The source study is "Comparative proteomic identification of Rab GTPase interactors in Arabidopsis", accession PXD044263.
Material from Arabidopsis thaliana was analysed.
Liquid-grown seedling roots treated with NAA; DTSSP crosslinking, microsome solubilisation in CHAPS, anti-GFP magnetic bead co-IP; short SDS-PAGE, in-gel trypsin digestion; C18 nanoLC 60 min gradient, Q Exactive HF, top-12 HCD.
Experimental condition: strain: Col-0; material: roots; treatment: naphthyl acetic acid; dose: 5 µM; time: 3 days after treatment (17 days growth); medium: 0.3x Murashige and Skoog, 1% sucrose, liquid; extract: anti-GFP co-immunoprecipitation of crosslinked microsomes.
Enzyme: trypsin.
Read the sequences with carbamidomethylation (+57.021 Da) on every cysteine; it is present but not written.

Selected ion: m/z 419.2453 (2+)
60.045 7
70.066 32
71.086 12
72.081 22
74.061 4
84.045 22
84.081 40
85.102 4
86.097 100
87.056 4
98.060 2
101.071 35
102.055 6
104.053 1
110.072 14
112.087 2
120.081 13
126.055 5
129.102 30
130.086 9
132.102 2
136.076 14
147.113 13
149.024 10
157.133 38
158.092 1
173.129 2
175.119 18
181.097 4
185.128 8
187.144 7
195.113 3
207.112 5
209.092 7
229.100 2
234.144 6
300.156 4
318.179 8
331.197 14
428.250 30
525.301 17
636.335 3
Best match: AIQPPPSK - high
Mods: none; Molecular formula: C38H64N10O11; Calculated monoisotopic mass: 836.4756 Da; Share of listed intensity explained: 72%; Backbone bonds with an ion: 6 of 7; Observed mass: 836.476 Da; Order not shown by the fragments: A1-I2
Assignments: imm(S) at 60.045, imm(P) at 70.066, imm(Q-NH3) at 84.045, imm(K-NH3) at 84.081, imm(L/I) at 86.097, imm(Q) at 101.071, y1-H2O at 129.102, y1-NH3 at 130.086, y1 at 147.113, a2 at 157.133, b2 at 185.128, int PP at 195.113, y2 at 234.144, y6-H2O++ at 318.179, y3 at 331.197, y4 at 428.250, y5 at 525.301, y6-NH3 at 636.335